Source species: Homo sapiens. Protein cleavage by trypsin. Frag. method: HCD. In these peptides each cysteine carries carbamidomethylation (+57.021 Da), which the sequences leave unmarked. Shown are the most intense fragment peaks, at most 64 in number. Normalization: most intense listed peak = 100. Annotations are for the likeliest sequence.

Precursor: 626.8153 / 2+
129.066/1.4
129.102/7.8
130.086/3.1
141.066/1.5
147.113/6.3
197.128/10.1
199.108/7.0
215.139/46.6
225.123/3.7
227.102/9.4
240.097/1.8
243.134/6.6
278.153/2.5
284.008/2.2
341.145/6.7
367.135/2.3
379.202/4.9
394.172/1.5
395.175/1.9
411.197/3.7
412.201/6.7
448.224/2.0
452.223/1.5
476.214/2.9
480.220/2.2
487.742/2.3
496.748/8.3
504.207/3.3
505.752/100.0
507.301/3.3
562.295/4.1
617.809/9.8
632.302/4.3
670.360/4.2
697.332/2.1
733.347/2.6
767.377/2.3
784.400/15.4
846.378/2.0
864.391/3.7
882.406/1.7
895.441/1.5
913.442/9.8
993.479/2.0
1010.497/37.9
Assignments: 129.10 y1-H2O; 130.09 y1-NH3; 147.11 y1; 199.11 PE-CO internal; 215.14 a2; 225.12 b2-H2O; 227.10 PE internal; 243.13 b2; 278.15 y2; 341.15 PEN internal; 379.20 y3; 448.22 y7-H2O++; 496.75 y8-H2O++; 504.21 PENY internal; 505.75 y8++; 507.30 y4; 562.30 y9++; 617.81 parent-H2O++; 632.30 PENYK internal; 670.36 y5; 733.35 PENYKT internal; 767.38 y6-NH3; 784.40 y6; 895.44 y7-H2O; 913.44 y7; 993.48 y8-NH3; 1010.50 y8
Assignment: ELPENYKTMK 99%
Molecular formula: C55H89N13O18S
Calculated monoisotopic mass: 1251.6169 Da
Species: Homo sapiens
Stretches of unproven order: none